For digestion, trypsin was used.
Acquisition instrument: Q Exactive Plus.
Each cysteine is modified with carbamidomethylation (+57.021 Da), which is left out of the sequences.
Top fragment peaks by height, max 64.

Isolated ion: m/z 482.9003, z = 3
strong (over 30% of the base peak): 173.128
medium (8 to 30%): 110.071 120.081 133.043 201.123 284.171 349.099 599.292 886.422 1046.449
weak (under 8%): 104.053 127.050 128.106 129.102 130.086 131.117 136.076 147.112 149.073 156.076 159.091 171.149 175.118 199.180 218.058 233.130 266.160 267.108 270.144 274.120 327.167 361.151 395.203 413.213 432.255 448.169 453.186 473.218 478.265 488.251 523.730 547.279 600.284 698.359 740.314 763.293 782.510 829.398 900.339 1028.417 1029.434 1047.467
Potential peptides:
1. SLSLCGMVWEHK (99%)
Formula: C63H99N17O18S2
Calculated monoisotopic mass: 1445.6795 Da
Error: -0.3 ppm
Explained intensity: 83%
Bonds covered: 9 of 11
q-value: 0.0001
Neutral mass: 1445.679 Da
Annotated peaks: imm(M) at 104.053 | imm(H) at 110.071 | y1-H2O at 129.102 | y1-NH3 at 130.086 | imm(C(cam)) at 133.043 | y1 at 147.112 | imm(W) at 159.091 | a2 at 173.128 | b2 at 201.123 | int CG at 218.058 | y2-H2O at 266.160 | int EH at 267.108 | b3-H2O at 270.144 | int LC at 274.120 | y2 at 284.171 | int CGM at 349.099 | int SLC at 361.151 | y3-H2O at 395.203 | y3 at 413.213 | int CGMV at 448.169 | int WEH at 453.186 | y8^2 at 523.730 | y4 at 599.292 | b6-H2O at 600.284 | y5 at 698.359 | y6 at 829.398 | y7 at 886.422 | y8-NH3 at 1029.434 | y8 at 1046.449